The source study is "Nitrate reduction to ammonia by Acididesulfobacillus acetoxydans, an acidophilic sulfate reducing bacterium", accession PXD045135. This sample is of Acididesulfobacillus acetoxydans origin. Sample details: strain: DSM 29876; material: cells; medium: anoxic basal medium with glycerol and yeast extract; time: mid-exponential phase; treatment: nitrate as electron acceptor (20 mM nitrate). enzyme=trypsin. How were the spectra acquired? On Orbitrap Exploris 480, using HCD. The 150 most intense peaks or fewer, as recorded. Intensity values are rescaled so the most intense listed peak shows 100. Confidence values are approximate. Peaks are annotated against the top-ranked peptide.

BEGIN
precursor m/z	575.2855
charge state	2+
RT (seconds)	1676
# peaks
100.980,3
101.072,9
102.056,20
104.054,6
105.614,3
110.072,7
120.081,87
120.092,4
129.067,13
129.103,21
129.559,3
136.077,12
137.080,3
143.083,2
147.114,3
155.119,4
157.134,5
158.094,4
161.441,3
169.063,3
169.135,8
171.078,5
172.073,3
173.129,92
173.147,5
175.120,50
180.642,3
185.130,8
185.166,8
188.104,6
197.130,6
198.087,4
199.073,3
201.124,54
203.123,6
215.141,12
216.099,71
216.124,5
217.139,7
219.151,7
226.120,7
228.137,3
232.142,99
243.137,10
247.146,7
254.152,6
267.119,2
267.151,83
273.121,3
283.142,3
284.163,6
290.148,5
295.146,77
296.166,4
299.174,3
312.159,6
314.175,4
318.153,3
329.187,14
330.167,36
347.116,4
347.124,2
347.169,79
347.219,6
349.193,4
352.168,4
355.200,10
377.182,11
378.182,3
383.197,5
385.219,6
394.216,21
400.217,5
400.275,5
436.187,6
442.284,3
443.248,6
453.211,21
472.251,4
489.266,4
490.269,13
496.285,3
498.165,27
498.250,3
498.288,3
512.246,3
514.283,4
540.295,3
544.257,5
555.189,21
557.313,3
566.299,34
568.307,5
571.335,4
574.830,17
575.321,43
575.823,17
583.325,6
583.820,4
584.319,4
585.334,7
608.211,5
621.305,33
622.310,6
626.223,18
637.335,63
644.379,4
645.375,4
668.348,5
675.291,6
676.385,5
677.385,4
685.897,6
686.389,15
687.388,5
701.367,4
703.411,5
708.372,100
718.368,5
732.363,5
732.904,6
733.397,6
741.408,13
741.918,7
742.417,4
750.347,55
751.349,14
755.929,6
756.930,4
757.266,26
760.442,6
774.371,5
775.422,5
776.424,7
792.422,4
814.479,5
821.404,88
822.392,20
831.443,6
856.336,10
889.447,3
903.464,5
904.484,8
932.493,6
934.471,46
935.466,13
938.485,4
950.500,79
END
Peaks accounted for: y1 at 175.120, y2 at 290.148, y3 at 377.182, y4 at 490.269, y5 at 621.305, y6 at 750.347, y8 at 934.471, b2 at 216.099, b3 at 329.187, b4 at 400.217, y1-NH3 at 158.094, y2-NH3 at 273.121, y4-H2O at 472.251, b2-H2O at 198.087, b2-NH3 at 199.073, b3-NH3 at 312.159, b4-NH3 at 383.197, b5-NH3 at 512.246, a2 at 188.104, imm E at 102.056, imm M at 104.054, y3 iso1 at 378.182, y5 iso1 at 622.310, y6 iso1 at 751.349, y8 iso1 at 935.466
Sequence: TNLAEMLSDR
Est. probability: 99%
Elemental formula: C46H80N14O18S
Error: +6.0 ppm
Backbone bonds with an ion: 8 of 9
Species: Acididesulfobacillus acetoxydans
Measured neutral mass: 1148.556 Da
Order taken from the database: T1-N2
Likely co-fragmented peptide: SLELAAIYDR [z=2] - b2 at 201.124, b3 at 330.167, y3 at 453.211, y4 at 566.299, y5 at 637.335, y6 at 708.372, y8 at 950.500